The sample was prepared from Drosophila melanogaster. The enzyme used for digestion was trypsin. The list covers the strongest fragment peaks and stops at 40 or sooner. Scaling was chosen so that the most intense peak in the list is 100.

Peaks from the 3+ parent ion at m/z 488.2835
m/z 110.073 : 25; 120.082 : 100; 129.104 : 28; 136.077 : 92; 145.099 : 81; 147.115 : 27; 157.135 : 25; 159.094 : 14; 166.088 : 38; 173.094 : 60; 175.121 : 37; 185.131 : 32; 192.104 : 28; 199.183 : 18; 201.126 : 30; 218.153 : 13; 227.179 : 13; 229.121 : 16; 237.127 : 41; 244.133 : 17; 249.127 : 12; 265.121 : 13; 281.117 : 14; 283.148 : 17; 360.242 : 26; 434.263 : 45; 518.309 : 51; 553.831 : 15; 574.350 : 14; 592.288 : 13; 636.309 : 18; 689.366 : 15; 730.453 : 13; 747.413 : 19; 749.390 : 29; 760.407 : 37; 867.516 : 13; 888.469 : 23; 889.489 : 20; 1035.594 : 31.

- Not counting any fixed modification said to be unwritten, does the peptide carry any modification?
  No reportable modification.

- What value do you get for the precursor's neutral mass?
  1461.829 Da, which is the difference m/z − 1.00728 multiplied by 3.

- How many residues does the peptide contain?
  Its length is 15 residues.

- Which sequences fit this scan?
  TAALAPAHNTALLAK 0.99

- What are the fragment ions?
  145.099 → a2
173.094 → b2
518.309 → y10^2+
434.263 → y8^2+
1035.594 → y10
201.126 → y2-NH3
129.104 → y1-H2O
147.115 → y1
110.073 → imm H
244.133 → b3
553.831 → y11^2+
218.153 → y2
592.288 → internal PAHNTA
867.516 → y8
730.453 → y7

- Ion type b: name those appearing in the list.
  b2 and b3.

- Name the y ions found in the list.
  y1, y2, y7, y8, y10 and y11.

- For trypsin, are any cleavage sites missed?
  No site was missed.